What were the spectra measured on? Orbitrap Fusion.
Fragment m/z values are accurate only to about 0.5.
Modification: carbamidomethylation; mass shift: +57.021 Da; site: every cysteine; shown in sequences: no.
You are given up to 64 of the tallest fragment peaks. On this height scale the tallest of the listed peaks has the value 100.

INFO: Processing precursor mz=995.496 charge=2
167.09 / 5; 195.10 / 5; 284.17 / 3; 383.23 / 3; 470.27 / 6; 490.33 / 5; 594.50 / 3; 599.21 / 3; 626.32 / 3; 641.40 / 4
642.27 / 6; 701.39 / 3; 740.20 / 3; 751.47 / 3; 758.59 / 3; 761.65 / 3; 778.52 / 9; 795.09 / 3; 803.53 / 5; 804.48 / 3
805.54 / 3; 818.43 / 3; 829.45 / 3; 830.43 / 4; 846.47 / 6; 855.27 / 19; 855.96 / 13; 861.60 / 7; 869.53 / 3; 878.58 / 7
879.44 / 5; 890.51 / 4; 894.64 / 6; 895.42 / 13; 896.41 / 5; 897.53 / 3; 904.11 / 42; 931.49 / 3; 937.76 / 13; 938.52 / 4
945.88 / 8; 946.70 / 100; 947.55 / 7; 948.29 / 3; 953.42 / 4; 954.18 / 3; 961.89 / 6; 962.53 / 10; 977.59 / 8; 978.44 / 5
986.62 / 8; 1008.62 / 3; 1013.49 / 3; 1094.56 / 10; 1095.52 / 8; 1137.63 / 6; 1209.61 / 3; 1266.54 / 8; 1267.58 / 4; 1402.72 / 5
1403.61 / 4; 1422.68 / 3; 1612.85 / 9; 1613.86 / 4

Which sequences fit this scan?
IS(ph)PPIK(+8)EEETK(+8)GDSVEK(+8)
Assignment confidence: 99%

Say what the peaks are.
- 284.17: y2
- 383.23: y3
- 470.27: y4
- 490.33: b5-H3PO4
- 626.32: b6-H3PO4
- 642.27: y6
- 758.59: y13^2+
- 778.52: y7
- 855.27: y15^2+
- 861.60: y8-H2O
- 869.53: b16-H3PO4^2+
- 946.70: prec-H3PO4^2+
- 986.62: prec-H2O^2+
- 1008.62: y9
- 1013.49: b9-H3PO4
- 1094.56: b9-NH3
- 1095.52: b9-NH3 M+1
- 1137.63: y10
- 1266.54: y11
- 1267.58: y11 M+1
- 1402.72: y12
- 1403.61: y12 M+1
- 1422.68: b13-H3PO4
- 1612.85: y14
- 1613.86: y14 M+1

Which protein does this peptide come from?
Zinc finger CCCH domain-containing protein 14 (ZC3H14, Q6PJT7), residues 408 to 424.

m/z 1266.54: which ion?
Ion: y11. m/z: 1266.54. Corresponds to the last 11 residues (EEETKGDSVEK), charge 1+.

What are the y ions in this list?
y2, y3, y4, y6, y7, y9, y10, y11, y12, y13, y14 and y15.